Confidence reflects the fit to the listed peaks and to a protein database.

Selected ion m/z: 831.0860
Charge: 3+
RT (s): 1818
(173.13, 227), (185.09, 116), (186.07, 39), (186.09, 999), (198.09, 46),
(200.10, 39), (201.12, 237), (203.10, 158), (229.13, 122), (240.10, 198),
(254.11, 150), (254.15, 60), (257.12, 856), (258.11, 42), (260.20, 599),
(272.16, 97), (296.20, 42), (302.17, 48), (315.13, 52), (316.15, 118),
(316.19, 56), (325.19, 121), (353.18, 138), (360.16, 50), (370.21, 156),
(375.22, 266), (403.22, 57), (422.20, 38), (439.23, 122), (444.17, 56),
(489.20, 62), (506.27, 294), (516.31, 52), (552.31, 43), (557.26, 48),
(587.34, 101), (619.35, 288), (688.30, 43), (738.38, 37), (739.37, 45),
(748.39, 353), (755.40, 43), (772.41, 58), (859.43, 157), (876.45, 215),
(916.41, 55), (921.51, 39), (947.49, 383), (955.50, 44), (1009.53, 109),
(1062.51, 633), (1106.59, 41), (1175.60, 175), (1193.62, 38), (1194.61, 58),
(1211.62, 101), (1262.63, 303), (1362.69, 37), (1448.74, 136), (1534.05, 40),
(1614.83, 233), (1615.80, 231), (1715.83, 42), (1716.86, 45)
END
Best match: NATLSLTMSPSVNLDAQELMDIK
Confidence: confident, 99%
Modifications: none
Elemental formula: C105H179N27O38S2
Calculated monoisotopic mass: 2490.2346 Da
Error: +0.6 ppm
Share of listed intensity explained: 55%
Source protein: Large ribosomal subunit protein uL1 (rplA, A0A496J7B8)
Protein positions: 212-234
Fragment annotation: 173.13 = int(LS-CO), 185.09 = int(SP), 186.09 = b2+, 200.10 = int(AQ), 201.12 = int(LS), 260.20 = y2+, 302.17 = int(TLS), 315.13 = int(DAQ), 360.16 = int(LMD), 375.22 = y3+, 444.17 = int(DAQE), 489.20 = int(ELMD), 506.27 = y4+, 619.35 = y5+, 748.39 = y6+, 859.43 = y7-NH3+, 876.45 = y7+, 947.49 = y8+, 1062.51 = y9+, 1175.60 = y10+, 1615.80 = b16+

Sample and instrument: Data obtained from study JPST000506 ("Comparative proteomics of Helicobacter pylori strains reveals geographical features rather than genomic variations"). The enzyme used for digestion was trypsin.